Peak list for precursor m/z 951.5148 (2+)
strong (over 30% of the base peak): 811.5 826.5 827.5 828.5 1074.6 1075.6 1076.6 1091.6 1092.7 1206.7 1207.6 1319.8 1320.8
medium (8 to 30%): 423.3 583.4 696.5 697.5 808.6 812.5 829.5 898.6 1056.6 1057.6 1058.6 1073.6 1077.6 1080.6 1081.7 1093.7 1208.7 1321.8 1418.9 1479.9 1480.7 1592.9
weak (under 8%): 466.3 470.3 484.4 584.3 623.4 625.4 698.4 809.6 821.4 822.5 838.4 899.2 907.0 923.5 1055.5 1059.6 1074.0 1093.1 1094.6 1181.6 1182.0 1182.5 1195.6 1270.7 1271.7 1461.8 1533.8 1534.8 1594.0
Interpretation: LLAADVIDPADGQTVLYK - firm
Modifications: none
Elemental formula: C86H140N20O28
Calculated monoisotopic mass: 1901.0146 Da
Mass error: +0.2 ppm
Explained intensity: 57%
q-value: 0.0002
Order not shown by the fragments: P9-A10, G12-Q13, T14-V15, Y17-K18
Matched peaks:
ion	m/z
y10	1091.6
y11	1206.7
y10-NH3	1074.6
y12	1319.8
y11 M+1	1207.6
y10 M+1	1092.7
b8	811.5
y12 M+1	1320.8
y10-H2O	1073.6
b6	583.4
b7	696.5
b8 M+1	812.5
b15	1479.9
y3	423.3
y7	808.6
y13	1418.9
b16	1592.9
b15 M+1	1480.7
b7 M+1	697.5
b5-H2O	466.3
y14	1533.8
b6 M+1	584.3
b11	1094.6
y7 M+1	809.6
y16(2+)	838.4
b5	484.4
b15-H2O	1461.8
b16 M+1	1594.0
y5	623.4
y14 M+1	1534.8
y8	923.5

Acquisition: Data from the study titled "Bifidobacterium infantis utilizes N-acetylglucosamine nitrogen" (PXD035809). Organisms in this study: Bifidobacterium longum subsp. infantis and Bifidobacterium longum subsp. infantis ATCC 15697 = JCM 1222 = DSM 20088. Sample details: strain: ATCC 15697 (UMA 272); material: cells; medium: modified MRS with L-cysteine 0.03% only; time: mid-exponential phase. Enzyme used for proteolysis: trypsin. Spectrometer: Orbitrap Fusion. Fragment tolerance: 0.5 m/z.